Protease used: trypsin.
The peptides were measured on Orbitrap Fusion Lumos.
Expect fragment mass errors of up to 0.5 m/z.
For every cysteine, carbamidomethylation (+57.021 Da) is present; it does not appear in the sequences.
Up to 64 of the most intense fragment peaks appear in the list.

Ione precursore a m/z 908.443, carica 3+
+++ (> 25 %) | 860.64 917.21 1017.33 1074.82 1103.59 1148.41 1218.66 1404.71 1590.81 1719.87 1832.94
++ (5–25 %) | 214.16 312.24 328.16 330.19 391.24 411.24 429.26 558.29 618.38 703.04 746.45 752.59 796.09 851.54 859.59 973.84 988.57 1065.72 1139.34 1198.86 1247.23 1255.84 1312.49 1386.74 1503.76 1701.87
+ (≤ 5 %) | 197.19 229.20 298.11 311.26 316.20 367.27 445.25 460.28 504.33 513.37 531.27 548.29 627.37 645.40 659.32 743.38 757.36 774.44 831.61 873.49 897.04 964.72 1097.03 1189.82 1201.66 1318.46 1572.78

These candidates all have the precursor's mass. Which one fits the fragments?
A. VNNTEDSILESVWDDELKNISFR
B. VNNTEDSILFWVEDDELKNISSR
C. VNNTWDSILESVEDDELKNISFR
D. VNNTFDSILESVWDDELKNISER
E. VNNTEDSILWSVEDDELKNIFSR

D fits best. Matched b and y ions stand at 11 for A, 15 for B, 10 for C, 28 for D and 10 for E.

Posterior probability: 0.99
What each peak is: 197.19 -> b2-17, 214.16 -> b2, 311.26 -> b3-17, 328.16 -> b3, 391.24 -> y3, 411.24 -> b4-18, 429.26 -> b4, 504.33 -> y4, 531.27 -> y13(3+), 548.29 -> a5, 558.29 -> b5-18, 618.38 -> y5, 703.04 -> y11(2+), 743.38 -> y12-18(2+), 746.45 -> y6, 752.59 -> y12(2+), 796.09 -> y13(2+), 851.54 -> y14-18(2+), 859.59 -> y7, 860.64 -> y14(2+), 873.49 -> b8-18, 917.21 -> y15(2+), 964.72 -> y16-18(2+), 973.84 -> y16(2+), 988.57 -> y8, 1017.33 -> y17(2+), 1065.72 -> y18-18(2+), 1074.82 -> y18(2+), 1103.59 -> y9, 1148.41 -> y19(2+), 1198.86 -> y20(2+), 1218.66 -> y10, 1255.84 -> y21(2+), 1386.74 -> y11-18, 1404.71 -> y11, 1503.76 -> y12, 1572.78 -> y13-18, 1590.81 -> y13, 1701.87 -> y14-18, 1719.87 -> y14, 1832.94 -> y15